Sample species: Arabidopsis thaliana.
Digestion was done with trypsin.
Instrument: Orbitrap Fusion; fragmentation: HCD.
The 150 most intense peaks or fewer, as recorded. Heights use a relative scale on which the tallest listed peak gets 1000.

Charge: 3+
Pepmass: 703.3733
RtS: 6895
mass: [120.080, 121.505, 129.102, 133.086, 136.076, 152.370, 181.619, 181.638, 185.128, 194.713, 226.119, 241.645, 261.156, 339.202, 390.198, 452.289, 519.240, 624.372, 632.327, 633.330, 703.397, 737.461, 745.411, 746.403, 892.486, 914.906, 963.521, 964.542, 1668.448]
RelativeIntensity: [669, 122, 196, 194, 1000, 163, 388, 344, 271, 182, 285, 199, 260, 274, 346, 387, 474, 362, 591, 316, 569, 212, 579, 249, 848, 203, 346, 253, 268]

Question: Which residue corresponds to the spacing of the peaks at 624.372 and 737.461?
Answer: It works out to 113.089, which fits leucine or isoleucine (L/I) (residue mass 113.084).

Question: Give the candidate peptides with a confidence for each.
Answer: IATPQIIMNYAFLLEENK (0.99)

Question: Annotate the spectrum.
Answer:
  261.156 y2 +NK
  390.198 y3 +E
  519.240 y4 +E
  632.327 y5 +L
  745.411 y6 +L
  892.486 y7 +F
  963.521 y8 +A
  185.128 b2 +IA
  624.372 b6
  737.461 b7 +I
  129.102 y1-H2O
  964.542 b9-H2O
  226.119 internal-PQ
  339.202 internal-PQI
  452.289 internal-PQII
  120.080 imm F
  136.076 imm Y
  633.330 y5 13C

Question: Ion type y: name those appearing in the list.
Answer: y2, y3, y4, y5, y6, y7 and y8.

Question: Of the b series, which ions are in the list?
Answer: b2, b6 and b7.